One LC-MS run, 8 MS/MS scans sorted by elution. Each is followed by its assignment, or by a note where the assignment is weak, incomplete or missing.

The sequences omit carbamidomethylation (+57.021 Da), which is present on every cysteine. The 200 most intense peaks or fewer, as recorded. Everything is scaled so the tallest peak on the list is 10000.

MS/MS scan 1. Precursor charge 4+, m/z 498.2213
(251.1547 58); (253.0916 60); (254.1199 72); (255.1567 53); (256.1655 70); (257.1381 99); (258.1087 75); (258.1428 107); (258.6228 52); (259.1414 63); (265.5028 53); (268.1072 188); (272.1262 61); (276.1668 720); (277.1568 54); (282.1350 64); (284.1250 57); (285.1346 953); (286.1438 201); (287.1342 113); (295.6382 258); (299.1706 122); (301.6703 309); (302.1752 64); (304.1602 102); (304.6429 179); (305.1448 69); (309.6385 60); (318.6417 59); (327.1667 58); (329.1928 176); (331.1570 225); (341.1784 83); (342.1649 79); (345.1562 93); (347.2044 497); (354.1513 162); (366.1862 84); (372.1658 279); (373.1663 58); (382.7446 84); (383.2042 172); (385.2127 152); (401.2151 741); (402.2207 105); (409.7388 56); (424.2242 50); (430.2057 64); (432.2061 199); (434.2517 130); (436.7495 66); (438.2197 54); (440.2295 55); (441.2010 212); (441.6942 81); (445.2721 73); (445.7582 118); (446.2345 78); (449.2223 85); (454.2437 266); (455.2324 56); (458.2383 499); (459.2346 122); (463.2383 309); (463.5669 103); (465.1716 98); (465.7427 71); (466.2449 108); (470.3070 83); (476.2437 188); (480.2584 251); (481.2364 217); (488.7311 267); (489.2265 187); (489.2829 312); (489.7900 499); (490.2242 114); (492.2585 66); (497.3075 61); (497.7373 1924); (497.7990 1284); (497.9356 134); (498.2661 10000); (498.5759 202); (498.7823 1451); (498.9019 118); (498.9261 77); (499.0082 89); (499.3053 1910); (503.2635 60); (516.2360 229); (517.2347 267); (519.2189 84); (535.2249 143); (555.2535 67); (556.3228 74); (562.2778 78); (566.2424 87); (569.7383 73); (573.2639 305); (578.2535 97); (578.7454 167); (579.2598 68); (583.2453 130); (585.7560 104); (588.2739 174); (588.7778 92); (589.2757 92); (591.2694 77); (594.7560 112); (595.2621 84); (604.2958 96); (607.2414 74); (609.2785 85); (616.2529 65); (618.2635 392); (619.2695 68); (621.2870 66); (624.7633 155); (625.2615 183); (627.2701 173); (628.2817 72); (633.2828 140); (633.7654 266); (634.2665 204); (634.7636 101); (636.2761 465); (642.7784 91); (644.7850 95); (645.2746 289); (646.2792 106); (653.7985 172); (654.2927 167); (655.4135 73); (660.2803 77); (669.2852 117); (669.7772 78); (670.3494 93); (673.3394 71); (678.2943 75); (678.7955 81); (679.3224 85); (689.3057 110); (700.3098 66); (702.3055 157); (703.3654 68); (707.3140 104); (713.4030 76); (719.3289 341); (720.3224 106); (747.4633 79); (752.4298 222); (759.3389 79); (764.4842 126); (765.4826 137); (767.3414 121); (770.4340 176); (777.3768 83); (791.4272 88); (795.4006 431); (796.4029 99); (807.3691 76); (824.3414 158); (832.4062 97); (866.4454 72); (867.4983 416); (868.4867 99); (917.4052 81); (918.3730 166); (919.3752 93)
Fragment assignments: {"257.1381": "a2", "259.1414": "y2-NH3", "276.1668": "y2", "285.1346": "b2", "287.1342": "y5-H2O^2+", "309.6385": "b5-H2O^2+", "318.6417": "b5^2+", "329.1928": "y3-H2O", "345.1562": "b6-H2O^2+", "347.2044": "y3", "354.1513": "b3-H2O", "372.1658": "b3", "373.1663": "b3 isotope", "458.2383": "y4-H2O", "476.2437": "y4", "519.2189": "y9-NH3^2+", "535.2249": "b4", "569.7383": "y10-NH3^2+", "573.2639": "y5-H2O", "578.2535": "y10^2+", "585.7560": "b10-H2O^2+", "591.2694": "y5", "594.7560": "b10^2+", "595.2621": "b10^2+ isotope", "618.2635": "b5-H2O", "619.2695": "b5-H2O isotope", "627.2701": "b11-H2O^2+", "633.2828": "y11-H2O^2+", "633.7654": "y11-NH3^2+", "634.2665": "y11-NH3^2+ isotope", "634.7636": "y11-NH3^2+ 2nd isotope", "636.2761": "b5", "669.2852": "y12-NH3^2+", "679.3224": "a6", "689.3057": "b6-H2O", "700.3098": "b12^2+", "702.3055": "y6-NH3", "707.3140": "b6", "719.3289": "y6", "917.4052": "y8"}
Sequence: FHSYTAQTHDT[Dehydrated]QDEATR
Est. probability: 50%
Also possible: FHSYTAQT[Dehydrated]HDTQDEATR (20%); FHSYTAQTHD[Dehydrated]TQDEATR (15%)
The site of the modification is ambiguous.

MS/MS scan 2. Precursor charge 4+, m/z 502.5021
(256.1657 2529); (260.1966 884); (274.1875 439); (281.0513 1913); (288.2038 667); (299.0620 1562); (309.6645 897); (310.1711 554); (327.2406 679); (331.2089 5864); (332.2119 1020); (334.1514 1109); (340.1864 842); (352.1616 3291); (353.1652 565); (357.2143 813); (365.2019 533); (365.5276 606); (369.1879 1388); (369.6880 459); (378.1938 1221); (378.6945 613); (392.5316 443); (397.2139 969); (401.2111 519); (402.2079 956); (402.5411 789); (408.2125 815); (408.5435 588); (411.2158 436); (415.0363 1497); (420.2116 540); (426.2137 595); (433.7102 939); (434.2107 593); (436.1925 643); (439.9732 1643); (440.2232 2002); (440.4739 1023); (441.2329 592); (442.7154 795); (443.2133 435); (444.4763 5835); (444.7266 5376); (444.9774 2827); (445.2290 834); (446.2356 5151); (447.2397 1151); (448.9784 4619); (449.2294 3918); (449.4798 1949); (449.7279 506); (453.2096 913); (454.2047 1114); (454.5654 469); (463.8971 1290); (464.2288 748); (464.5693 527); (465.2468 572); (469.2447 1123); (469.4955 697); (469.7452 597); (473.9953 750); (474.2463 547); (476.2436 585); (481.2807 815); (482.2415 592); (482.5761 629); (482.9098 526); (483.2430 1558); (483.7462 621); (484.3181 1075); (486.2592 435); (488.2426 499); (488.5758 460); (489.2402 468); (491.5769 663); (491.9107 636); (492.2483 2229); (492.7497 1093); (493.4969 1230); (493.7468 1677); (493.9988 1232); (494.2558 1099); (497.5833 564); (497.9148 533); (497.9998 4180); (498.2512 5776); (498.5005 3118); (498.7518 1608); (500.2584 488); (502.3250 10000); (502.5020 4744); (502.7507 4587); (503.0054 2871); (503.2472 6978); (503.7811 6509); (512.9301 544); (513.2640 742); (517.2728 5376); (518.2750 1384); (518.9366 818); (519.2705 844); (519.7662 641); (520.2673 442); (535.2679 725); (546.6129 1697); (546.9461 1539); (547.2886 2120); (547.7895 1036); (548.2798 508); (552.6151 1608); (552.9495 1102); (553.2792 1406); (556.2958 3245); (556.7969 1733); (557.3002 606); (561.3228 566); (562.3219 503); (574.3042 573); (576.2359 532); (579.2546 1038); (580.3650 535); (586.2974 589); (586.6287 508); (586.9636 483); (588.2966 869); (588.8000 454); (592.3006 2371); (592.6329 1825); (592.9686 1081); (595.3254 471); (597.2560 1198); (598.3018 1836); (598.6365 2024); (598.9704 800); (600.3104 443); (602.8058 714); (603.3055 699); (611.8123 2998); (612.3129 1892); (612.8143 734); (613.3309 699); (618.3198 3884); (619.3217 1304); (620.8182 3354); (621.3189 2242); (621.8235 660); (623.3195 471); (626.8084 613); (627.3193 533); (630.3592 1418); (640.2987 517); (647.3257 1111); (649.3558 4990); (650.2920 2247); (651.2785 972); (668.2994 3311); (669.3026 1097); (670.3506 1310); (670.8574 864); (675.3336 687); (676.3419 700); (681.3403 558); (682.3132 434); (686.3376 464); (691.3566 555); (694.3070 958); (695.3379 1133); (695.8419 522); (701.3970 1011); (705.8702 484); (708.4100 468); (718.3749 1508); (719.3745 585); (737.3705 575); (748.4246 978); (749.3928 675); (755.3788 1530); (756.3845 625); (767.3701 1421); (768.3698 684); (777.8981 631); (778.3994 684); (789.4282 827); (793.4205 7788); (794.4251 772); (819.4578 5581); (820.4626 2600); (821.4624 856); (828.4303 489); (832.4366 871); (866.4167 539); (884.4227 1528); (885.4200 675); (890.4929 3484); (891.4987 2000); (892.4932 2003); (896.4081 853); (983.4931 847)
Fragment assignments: {"274.1875": "y2", "309.6645": "y6^2+", "331.2089": "y3", "332.2119": "y3 isotope", "334.1514": "b3-H2O", "352.1616": "b3", "353.1652": "b3 isotope", "357.2143": "int(VEK)", "369.1879": "y7-H2O^2+", "369.6880": "y7-H2O^2+ isotope", "378.1938": "y7^2+", "378.6945": "y7^2+ isotope", "433.7102": "y8-H2O^2+", "434.2107": "y8-H2O^2+ isotope", "442.7154": "y8^2+", "443.2133": "y8^2+ isotope", "446.2356": "y4", "447.2397": "y4 isotope", "448.9784": "y17^4+", "449.2294": "y17^4+ isotope", "449.4798": "y17^4+ 2nd isotope", "449.7279": "y17^4+ 3rd isotope", "453.2096": "b4", "463.8971": "b13^3+", "464.2288": "b13^3+ isotope", "483.2430": "y9-H2O^2+", "483.7462": "y9-H2O^2+ isotope", "486.2592": "int(EKVE)", "492.2483": "y9^2+", "492.7497": "y9^2+ isotope", "497.5833": "b14^3+", "497.9148": "b14^3+ isotope", "497.9998": "precursor-H2O^4+", "498.2512": "precursor-NH3^4+", "498.5005": "precursor-NH3^4+ isotope", "498.7518": "precursor-NH3^4+ 2nd isotope", "502.5020": "precursor^4+", "502.7507": "precursor^4+ isotope", "503.0054": "precursor^4+ 2nd isotope", "517.2728": "y5", "518.2750": "y5 isotope", "518.9366": "y15^3+", "519.2705": "y15^3+ isotope", "547.2886": "y10-H2O^2+", "547.7895": "y10-H2O^2+ isotope", "552.6151": "y16^3+", "552.9495": "y16^3+ isotope", "553.2792": "y16^3+ 2nd isotope", "556.2958": "y10^2+", "556.7969": "y10^2+ isotope", "557.3002": "y10^2+ 2nd isotope", "579.2546": "b6-H2O", "598.3018": "y17^3+", "598.6365": "y17^3+ isotope", "598.9704": "y17^3+ 2nd isotope", "600.3104": "y6-H2O", "611.8123": "y11-H2O^2+", "612.3129": "y11-H2O^2+ isotope", "612.8143": "y11-H2O^2+ 2nd isotope", "618.3198": "y6", "619.3217": "y6 isotope", "620.8182": "y11^2+", "621.3189": "y11^2+ isotope", "621.8235": "y11^2+ 2nd isotope", "626.8084": "b12^2+", "650.2920": "b7-H2O", "668.2994": "b7", "669.3026": "b7 isotope", "670.3506": "y12^2+", "670.8574": "y12^2+ isotope", "686.3376": "b13-H2O^2+", "695.3379": "b13^2+", "695.8419": "b13^2+ isotope", "705.8702": "y13^2+", "737.3705": "y7-H2O", "749.3928": "y14^2+", "755.3788": "y7", "756.3845": "y7 isotope", "767.3701": "b8", "768.3698": "b8 isotope", "777.8981": "y15^2+", "778.3994": "y15^2+ isotope", "866.4167": "y8-H2O", "884.4227": "y8", "885.4200": "y8 isotope", "896.4081": "b9", "983.4931": "y9"}
Sequence: DVHTGSAVEKVEHTADGVR
Est. probability: 99%

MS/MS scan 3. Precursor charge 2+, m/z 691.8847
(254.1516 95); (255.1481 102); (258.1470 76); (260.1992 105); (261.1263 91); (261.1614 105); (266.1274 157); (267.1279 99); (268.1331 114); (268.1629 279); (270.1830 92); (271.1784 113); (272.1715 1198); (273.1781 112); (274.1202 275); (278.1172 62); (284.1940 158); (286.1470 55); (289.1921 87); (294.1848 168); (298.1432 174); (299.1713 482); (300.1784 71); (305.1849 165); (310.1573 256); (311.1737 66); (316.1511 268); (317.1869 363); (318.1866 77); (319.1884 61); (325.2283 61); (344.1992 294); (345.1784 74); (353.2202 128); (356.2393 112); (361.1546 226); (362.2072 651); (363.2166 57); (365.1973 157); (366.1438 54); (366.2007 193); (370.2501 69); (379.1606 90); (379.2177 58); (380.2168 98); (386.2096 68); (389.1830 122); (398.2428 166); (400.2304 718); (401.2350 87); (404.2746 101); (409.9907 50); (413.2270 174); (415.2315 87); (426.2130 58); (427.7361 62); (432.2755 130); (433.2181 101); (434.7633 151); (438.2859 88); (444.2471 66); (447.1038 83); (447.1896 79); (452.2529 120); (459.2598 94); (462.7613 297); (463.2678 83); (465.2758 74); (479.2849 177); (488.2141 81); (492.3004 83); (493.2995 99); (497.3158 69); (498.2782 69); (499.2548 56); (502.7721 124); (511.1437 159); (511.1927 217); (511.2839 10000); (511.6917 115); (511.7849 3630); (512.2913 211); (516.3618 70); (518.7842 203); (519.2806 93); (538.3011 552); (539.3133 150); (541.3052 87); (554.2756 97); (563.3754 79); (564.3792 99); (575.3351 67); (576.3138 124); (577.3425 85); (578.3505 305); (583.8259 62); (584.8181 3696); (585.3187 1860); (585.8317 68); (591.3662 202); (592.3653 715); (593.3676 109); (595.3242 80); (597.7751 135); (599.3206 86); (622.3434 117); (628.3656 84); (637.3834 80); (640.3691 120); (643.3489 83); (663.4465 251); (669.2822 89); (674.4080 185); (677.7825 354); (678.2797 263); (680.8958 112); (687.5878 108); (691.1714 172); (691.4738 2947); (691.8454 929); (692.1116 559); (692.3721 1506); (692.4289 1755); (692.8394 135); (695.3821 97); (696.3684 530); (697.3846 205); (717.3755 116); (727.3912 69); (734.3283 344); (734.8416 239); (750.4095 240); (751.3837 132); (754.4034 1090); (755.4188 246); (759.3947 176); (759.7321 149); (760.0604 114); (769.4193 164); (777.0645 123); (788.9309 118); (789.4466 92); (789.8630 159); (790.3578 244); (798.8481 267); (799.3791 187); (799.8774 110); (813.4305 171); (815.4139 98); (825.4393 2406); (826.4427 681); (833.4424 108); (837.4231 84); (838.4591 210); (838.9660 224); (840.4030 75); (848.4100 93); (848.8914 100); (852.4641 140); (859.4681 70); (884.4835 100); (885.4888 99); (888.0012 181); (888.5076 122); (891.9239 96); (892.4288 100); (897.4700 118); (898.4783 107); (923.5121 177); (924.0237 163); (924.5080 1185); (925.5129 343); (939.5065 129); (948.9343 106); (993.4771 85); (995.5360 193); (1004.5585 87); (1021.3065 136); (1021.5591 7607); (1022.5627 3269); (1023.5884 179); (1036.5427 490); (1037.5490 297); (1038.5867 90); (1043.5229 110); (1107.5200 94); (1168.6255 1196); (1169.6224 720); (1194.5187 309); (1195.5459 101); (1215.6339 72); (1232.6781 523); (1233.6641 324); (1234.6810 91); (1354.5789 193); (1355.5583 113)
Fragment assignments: {"255.1481": "y2-NH3", "261.1614": "int(LF)", "268.1629": "int(PVA)", "272.1715": "y2", "344.1992": "b3-H2O", "362.2072": "b3", "400.2304": "y3", "401.2350": "y3 isotope", "413.2270": "y5^2+", "415.2315": "int(FPVA)", "459.2598": "b4", "462.7613": "y6^2+", "502.7721": "y7-NH3^2+", "511.2839": "y7^2+", "511.7849": "y7^2+ isotope", "512.2913": "y7^2+ 2nd isotope", "554.2756": "int(AK[Biotin]Q)", "584.8181": "y8^2+", "585.3187": "y8^2+ isotope", "754.4034": "y4", "825.4393": "y5", "826.4427": "y5 isotope", "924.5080": "y6", "925.5129": "y6 isotope", "1021.5591": "y7", "1022.5627": "y7 isotope", "1168.6255": "y8", "1169.6224": "y8 isotope"}
Sequence: TLFPVAK[Biotin]QPR
Est. probability: 90%

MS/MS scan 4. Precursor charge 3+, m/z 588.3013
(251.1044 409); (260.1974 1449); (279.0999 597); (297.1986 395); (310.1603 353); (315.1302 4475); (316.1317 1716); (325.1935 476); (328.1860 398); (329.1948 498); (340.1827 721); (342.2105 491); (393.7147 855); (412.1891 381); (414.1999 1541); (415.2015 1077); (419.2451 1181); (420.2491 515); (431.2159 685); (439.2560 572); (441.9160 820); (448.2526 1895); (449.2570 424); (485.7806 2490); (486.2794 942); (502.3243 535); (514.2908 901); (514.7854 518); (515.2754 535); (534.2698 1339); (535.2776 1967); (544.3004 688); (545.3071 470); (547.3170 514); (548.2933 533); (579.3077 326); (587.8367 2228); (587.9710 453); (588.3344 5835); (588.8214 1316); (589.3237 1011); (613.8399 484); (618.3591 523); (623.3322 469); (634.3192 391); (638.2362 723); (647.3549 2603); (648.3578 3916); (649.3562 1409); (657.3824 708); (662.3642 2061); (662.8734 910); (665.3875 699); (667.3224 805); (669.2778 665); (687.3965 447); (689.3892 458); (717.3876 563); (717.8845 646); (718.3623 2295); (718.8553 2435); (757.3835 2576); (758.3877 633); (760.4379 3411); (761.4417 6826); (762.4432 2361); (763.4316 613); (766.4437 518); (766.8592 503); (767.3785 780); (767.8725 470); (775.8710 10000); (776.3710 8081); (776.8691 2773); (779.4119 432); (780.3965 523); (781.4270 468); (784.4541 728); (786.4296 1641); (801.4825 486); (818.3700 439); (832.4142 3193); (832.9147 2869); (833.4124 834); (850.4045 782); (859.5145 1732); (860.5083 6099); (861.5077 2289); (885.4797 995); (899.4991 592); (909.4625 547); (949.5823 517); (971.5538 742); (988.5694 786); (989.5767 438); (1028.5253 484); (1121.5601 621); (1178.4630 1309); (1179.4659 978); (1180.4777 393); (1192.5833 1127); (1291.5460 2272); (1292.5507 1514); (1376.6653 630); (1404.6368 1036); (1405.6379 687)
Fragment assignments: {"260.1974": "y2", "328.1860": "b3", "412.1891": "int(FTY)", "448.2526": "y7-H2O^2+", "502.3243": "y4", "648.3578": "y5-NH3", "649.3562": "y5-NH3 isotope", "665.3875": "y5", "718.3623": "y13^2+", "766.4437": "y6", "766.8592": "y14-H2O^2+", "775.8710": "y14^2+", "776.3710": "y14^2+ isotope", "776.8691": "y14^2+ 2nd isotope", "832.4142": "y15^2+", "832.9147": "y15^2+ isotope", "833.4124": "y15^2+ 2nd isotope", "850.4045": "b9", "1121.5601": "y9", "1192.5833": "y10"}
Sequence: VIDGSVAADFTYEIIK, carrying a sodium ion in place of a proton (+21.982 Da) at an undetermined site
Est. probability: 90%

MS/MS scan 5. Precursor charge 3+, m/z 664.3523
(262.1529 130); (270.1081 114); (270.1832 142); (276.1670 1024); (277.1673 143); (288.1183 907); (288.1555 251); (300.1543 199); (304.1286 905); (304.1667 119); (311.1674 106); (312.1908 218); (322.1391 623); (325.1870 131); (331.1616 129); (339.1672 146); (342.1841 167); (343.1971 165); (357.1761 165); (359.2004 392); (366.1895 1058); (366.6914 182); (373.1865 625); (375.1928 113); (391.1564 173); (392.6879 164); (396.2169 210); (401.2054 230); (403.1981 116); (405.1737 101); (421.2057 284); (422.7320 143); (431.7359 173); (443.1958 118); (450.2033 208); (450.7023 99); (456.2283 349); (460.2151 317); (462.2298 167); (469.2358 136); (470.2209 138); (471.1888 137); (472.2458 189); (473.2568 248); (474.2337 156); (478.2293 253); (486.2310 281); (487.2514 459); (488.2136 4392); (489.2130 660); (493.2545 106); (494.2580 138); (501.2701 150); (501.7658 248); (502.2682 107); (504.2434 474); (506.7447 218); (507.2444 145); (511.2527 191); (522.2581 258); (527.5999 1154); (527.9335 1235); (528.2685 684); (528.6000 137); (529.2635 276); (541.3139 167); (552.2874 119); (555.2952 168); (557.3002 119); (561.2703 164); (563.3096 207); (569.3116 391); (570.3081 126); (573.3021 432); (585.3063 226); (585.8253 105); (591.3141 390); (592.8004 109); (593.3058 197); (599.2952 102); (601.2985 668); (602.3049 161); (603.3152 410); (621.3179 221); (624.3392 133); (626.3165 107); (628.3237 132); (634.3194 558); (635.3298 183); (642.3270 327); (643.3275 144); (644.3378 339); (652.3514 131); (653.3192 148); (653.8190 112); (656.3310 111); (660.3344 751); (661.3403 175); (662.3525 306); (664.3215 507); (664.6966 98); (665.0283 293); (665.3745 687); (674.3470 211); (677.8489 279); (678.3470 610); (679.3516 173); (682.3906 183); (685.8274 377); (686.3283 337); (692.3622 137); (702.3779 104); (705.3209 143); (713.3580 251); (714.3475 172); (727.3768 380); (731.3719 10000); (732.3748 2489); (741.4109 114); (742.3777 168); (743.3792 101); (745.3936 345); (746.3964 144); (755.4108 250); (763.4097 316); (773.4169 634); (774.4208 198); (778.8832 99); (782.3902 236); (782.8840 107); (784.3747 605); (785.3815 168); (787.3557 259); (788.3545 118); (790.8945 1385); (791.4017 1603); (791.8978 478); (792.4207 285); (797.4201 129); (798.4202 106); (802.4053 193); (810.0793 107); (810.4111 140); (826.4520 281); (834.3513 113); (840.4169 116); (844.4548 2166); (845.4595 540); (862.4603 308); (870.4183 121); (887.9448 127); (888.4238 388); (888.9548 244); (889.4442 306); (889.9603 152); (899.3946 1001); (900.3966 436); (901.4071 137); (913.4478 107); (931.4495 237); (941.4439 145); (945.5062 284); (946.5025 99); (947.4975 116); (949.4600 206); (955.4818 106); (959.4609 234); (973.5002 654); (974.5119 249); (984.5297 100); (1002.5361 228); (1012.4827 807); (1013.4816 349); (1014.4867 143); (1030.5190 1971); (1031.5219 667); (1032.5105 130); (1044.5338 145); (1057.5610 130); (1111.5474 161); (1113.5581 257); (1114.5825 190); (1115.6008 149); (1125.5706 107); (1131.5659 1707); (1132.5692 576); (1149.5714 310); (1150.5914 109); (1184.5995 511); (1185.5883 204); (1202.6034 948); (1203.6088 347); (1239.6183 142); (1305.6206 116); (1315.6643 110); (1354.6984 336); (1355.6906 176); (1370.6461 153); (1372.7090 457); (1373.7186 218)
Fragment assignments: {"276.1670": "y2", "277.1673": "y2 isotope", "300.1543": "y5^2+", "312.1908": "b3", "373.1865": "y3-H2O", "392.6879": "y8^2+", "450.2033": "y9^2+", "450.7023": "y9^2+ isotope", "462.2298": "y4", "506.7447": "y10^2+", "507.2444": "y10^2+ isotope", "599.2952": "y5", "685.8274": "y13^2+", "686.3283": "y13^2+ isotope", "742.3777": "y14^2+", "782.3902": "y15-NH3^2+", "784.3747": "y8", "785.3815": "y8 isotope", "790.8945": "y15^2+", "791.4017": "y15^2+ isotope", "791.8978": "y15^2+ 2nd isotope", "792.4207": "b16-NH3^2+", "840.4169": "y16^2+", "888.9548": "y17^2+", "899.3946": "y9", "900.3966": "y9 isotope", "901.4071": "y9 2nd isotope", "945.5062": "y18^2+", "1012.4827": "y10", "1013.4816": "y10 isotope", "1014.4867": "y10 2nd isotope", "1125.5706": "y11", "1239.6183": "y12", "1370.6461": "y13"}
Sequence: TLPVPLMNILN[Deamidated]GGAHADTR
Est. probability: 90%

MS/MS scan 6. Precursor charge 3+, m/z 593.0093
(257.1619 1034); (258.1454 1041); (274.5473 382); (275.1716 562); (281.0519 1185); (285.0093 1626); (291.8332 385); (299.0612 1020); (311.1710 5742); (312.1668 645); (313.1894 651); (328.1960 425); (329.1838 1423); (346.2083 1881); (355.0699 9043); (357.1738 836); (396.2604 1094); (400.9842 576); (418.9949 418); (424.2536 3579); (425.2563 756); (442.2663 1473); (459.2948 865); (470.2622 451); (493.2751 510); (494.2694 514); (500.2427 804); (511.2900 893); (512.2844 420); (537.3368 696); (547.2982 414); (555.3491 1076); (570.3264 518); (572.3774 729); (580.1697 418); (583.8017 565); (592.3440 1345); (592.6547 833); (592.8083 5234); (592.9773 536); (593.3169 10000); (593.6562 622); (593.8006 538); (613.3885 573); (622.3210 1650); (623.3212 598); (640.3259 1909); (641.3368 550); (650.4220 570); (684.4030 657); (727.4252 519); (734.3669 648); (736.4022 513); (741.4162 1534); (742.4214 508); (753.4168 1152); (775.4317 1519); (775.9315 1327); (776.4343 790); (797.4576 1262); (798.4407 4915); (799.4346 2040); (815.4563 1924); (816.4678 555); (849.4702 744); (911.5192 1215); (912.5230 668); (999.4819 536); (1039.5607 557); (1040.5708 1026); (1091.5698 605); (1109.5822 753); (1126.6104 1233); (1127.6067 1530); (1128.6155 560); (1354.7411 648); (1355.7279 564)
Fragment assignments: no assignments
Sequence: none found

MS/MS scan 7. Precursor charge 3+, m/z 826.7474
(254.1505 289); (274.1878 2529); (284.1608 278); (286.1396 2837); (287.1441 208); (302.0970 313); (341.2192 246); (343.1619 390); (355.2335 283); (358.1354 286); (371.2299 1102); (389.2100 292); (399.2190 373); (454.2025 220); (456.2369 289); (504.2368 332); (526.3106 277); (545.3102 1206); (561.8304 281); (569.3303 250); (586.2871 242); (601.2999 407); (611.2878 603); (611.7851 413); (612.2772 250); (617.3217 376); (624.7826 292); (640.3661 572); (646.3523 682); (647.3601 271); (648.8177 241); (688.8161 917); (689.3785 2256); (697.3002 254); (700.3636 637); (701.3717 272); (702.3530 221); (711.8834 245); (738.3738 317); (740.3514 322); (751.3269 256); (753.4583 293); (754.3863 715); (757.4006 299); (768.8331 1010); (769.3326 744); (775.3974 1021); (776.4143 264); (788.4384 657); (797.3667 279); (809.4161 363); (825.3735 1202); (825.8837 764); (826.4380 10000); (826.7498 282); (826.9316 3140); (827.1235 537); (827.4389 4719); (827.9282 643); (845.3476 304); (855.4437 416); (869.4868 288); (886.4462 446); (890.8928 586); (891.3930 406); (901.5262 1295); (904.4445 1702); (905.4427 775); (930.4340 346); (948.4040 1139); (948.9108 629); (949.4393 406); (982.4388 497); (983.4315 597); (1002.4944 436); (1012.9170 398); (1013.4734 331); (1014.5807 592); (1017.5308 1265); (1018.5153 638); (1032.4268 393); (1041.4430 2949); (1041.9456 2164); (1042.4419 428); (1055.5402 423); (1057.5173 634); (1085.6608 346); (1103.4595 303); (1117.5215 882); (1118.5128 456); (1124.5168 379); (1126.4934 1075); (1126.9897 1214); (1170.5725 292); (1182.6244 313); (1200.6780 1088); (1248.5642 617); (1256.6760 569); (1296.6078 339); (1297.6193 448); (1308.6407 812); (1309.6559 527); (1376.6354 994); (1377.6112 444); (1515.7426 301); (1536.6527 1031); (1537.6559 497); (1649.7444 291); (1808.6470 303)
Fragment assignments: {"358.1354": "int(NDQ)", "545.3102": "y5", "601.2999": "b5", "617.3217": "y11-H2O^2+", "646.3523": "y6", "647.3601": "y6 isotope", "700.3636": "b6", "701.3717": "b6 isotope", "702.3530": "y13-H2O^2+", "757.4006": "y7-H2O", "775.3974": "y7", "886.4462": "y8-H2O", "904.4445": "y8", "905.4427": "y8 isotope", "1017.5308": "y9", "1057.5173": "b9", "1124.5168": "y20-H2O^2+", "1170.5725": "b10", "1296.6078": "b12-H2O", "1297.6193": "b12-NH3", "1308.6407": "y12"}
Sequence: LVEQMVNDQLGSFLEETPMVAK
Est. probability: 90%

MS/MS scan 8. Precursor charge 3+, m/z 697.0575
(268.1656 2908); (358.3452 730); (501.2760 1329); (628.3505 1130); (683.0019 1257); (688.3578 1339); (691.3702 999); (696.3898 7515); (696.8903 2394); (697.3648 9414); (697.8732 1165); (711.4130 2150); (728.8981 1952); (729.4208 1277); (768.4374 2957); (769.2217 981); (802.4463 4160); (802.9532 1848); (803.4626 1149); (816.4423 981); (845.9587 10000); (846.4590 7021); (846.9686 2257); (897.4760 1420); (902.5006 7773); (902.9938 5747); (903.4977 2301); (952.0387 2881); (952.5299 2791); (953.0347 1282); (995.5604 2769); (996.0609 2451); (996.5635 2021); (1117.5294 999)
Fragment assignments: {"268.1656": "b3-H2O", "628.3505": "y3", "691.3702": "precursor-NH3^3+", "728.8981": "y10^2+", "802.4463": "y11^2+", "802.9532": "y11^2+ isotope", "845.9587": "y12^2+", "846.4590": "y12^2+ isotope", "902.5006": "y13^2+", "952.0387": "y14^2+", "995.5604": "y15^2+", "996.0609": "y15^2+ isotope", "996.5635": "y15^2+ 2nd isotope"}
Sequence: VSVISFIFSRPLDK[Biotin]VR
Est. probability: 35%

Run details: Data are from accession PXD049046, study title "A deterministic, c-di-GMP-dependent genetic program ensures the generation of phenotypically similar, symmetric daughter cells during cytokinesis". organism=Myxococcus xanthus. Recorded for this sample: material: cells; treatment: biotin 100 µM and cephalexin 35 µg/ml; time: 4 h; medium: 1% CTT liquid medium; extract: streptavidin enrichment of biotinylated proteins, on-bead tryptic digest. Protease used: trypsin. The fragmentation method was HCD, and the measurements were made on Orbitrap Exploris 480.